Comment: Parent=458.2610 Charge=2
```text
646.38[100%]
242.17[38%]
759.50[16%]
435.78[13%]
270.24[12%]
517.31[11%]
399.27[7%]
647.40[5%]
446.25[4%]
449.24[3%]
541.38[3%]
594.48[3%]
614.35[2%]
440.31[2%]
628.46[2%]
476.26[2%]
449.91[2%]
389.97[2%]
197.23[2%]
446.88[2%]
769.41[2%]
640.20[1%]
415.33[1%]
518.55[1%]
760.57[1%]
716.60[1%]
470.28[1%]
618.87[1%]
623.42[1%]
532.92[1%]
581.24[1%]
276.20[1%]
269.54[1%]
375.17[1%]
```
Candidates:
#1 (+57.02)-VLEAAVEK: fair, 80%
Assigned peaks:
mz,ion
646.38,y6
242.17,a2
759.50,y7
270.24,b2
517.31,y5
399.27,b3
647.40,y6 13C
446.25,y4
449.24,parent-18^2
541.38,b5
628.46,y6-18
760.57,y7 13C

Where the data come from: The material is from Bacillus subtilis subsp. subtilis str. 168. Sample details: strain: 168 trp+; material: cells; extract: Lys-C digest; method: LTQ Orbitrap Elite, CID. Precursors were fragmented using CID. Fragment tolerance: 0.5 m/z.